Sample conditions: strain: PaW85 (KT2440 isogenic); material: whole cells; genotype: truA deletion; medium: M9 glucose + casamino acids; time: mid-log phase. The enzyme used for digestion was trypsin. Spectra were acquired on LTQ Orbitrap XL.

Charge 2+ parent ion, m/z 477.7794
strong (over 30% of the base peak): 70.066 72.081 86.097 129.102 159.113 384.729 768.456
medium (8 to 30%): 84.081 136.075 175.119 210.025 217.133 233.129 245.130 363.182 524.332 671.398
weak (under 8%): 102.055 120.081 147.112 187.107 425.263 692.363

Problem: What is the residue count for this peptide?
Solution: The peptide is 8 residues long.

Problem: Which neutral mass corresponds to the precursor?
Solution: M = (m/z − 1.00728) × 2 = 953.544 Da.

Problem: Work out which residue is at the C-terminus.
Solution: Arginine, symbol R.

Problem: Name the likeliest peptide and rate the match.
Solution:
- SVPFVHLR - confident

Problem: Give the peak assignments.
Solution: 70.066 = P immonium, 72.081 = V immonium, 86.097 = L/I immonium, 120.081 = F immonium, 159.113 = a2, 175.119 = y1, 187.107 = b2, 217.133 = internal PF-CO, 245.130 = internal PF, 384.729 = y6++, 425.263 = y3, 524.332 = y4, 671.398 = y5, 768.456 = y6

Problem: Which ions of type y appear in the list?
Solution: y1, y3, y4, y5 and y6.